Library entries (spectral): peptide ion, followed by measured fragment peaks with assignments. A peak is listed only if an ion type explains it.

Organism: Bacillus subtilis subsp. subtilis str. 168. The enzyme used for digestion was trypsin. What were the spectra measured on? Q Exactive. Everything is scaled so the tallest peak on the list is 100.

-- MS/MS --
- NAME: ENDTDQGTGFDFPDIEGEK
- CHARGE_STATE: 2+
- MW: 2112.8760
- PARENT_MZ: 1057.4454
Product m/z | norm. int. | label
----- | ----- | -----
129.102 | 13 | y1-18
130.086 | 14 | y1-17
147.113 | 19 | y1
199.071 | 8 | DT-18 internal
217.082 | 11 | DT internal
226.082 | 35 | b2-18
244.093 | 17 | b2
333.177 | 48 | y3
341.109 | 24 | b3-18
359.118 | 15 | b3
442.155 | 31 | b4-18
444.207 | 11 | y4-18
455.213 | 8 | PDIE internal
460.169 | 10 | b4
462.221 | 42 | y4
557.184 | 18 | b5-18
575.187 | 13 | b5
575.302 | 36 | y5
641.276 | 8 | PDIEGE internal
787.385 | 100 | y7
934.455 | 50 | y8
1049.476 | 32 | y9
1253.565 | 71 | y11
1354.601 | 29 | y12
1411.631 | 49 | y13
1522.651 | 7 | y14-17
Assignment confidence: 0.99

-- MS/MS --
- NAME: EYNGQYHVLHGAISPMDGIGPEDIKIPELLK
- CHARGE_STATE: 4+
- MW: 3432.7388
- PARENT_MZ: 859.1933
Product m/z | norm. int. | label
----- | ----- | -----
102.056 | 16 | a1
110.072 | 31 | immonium H
129.103 | 54 | y1-18
130.087 | 25 | y1-17
136.076 | 32 | immonium Y
147.113 | 50 | y1
227.103 | 19 | PE internal
260.198 | 27 | y2
265.119 | 97 | a2
275.102 | 18 | b2-18
293.112 | 18 | b2
340.189 | 15 | IPE internal
342.131 | 13 | PED internal
344.127 | 35 | PMD internal
373.283 | 17 | y3
389.146 | 13 | b3-18
399.152 | 17 | GPED internal
401.148 | 24 | PMDG internal
599.378 | 100 | y5
647.885 | 29 | y11^2
694.463 | 29 | y6-18
712.462 | 28 | y6
840.558 | 33 | y7
953.642 | 30 | y8
985.447 | 15 | b18^2
1223.561 | 12 | b10-18
1280.580 | 32 | b11-18
1294.765 | 17 | y11
1351.795 | 53 | y12
1369.629 | 43 | b12
1482.705 | 25 | b13
1521.899 | 40 | y14
1551.730 | 48 | b14-18
1636.908 | 12 | y15
1865.004 | 26 | y17
2193.174 | 17 | y21
3027.573 | 15 | y28
Assignment confidence: 0.99

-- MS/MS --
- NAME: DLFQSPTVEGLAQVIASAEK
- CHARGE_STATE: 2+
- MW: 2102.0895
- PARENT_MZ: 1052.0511
Product m/z | norm. int. | label
----- | ----- | -----
101.072 | 6 | immonium Q
120.081 | 87 | immonium F
129.102 | 7 | y1-18
147.113 | 9 | y1
171.113 | 4 | GL internal
198.088 | 9 | QS-18 internal
199.108 | 5 | PT internal
201.124 | 40 | a2
216.098 | 18 | QS internal
229.118 | 68 | b2
258.145 | 4 | y2-18
276.133 | 74 | FQ internal
280.166 | 9 | PTV-18 internal
298.178 | 6 | PTV internal
347.191 | 4 | y3
363.167 | 20 | FQS internal
376.186 | 25 | b3
427.222 | 7 | PTVE internal
434.225 | 29 | y4
504.246 | 11 | b4
505.262 | 31 | y5
563.282 | 4 | a5
573.271 | 6 | b5-18
591.277 | 25 | b5
618.346 | 27 | y6
717.409 | 13 | y7
756.914 | 8 | y15^2
845.472 | 10 | y8
916.514 | 31 | y9
1029.596 | 9 | y10
1086.609 | 53 | y11
1215.662 | 66 | y12
1314.715 | 6 | y13
1397.746 | 4 | y14-18
1415.762 | 13 | y14
1512.827 | 100 | y15
1599.867 | 28 | y16
Assignment confidence: 0.99